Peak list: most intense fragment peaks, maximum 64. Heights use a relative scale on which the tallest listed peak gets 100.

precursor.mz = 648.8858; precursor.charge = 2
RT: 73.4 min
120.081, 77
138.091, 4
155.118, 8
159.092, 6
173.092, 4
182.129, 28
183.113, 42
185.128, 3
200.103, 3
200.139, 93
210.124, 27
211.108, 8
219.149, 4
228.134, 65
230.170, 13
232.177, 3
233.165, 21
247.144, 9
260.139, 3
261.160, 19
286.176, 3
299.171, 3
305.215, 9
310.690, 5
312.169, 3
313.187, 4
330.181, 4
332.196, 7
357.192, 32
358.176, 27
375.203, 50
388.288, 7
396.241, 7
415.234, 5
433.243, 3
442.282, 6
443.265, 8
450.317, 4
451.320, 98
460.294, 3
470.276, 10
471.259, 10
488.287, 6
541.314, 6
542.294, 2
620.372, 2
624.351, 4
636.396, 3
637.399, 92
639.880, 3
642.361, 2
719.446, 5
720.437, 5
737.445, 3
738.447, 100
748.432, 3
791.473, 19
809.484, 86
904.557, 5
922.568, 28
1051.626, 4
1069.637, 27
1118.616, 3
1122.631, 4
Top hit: QVFLATWK[TMTpro] - firm
Mods: a TMTpro tag on K8; Molecular formula: C57[13C]7H98N12[15N]2O14; Calculated monoisotopic mass: 1295.7562 Da; Bond coverage: 6 of 7; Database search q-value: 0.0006; Measured neutral mass: 1295.757 Da; Order taken from the database: Q1-V2
Annotation: immonium F (120.081), immonium W (159.092), AT internal (173.092), LA internal (185.128), a2 (200.139), b2-H2O (210.124), b2-NH3 (211.108), VF-CO internal (219.149), b2 (228.134), FL-CO internal (233.165), VF internal (247.144), FL internal (261.160), LAT internal (286.176), whole tag (305.215), FLA internal (332.196), b3-H2O (357.192), b3-NH3 (358.176), b3 (375.203), y4-H2O²⁺ (396.241), FLAT internal (433.243), y1 (451.320), a4 (460.294), b4-H2O (470.276), b4-NH3 (471.259), b4 (488.287), b5-H2O (541.314), b5-NH3 (542.294), y2-NH3 (620.372), y2 (637.399), p-H2O²⁺ (639.880), b6-H2O (642.361), y3-H2O (720.437), y3 (738.447), y4-H2O (791.473), y4 (809.484), y5-H2O (904.557), y5 (922.568), y6-H2O (1051.626), y6 (1069.637)

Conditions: In terms of species, the sample is from Rattus norvegicus. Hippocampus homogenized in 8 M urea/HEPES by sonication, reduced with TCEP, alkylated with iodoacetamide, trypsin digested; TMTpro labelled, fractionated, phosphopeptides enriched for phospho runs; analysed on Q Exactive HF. The sample: material: hippocampus; time: young adult (8 weeks old at start); tmt mix: ethanol gavage and water gavage rats; fraction: 12. The proteins were cleaved with trypsin. MS instrument: Q Exactive HF.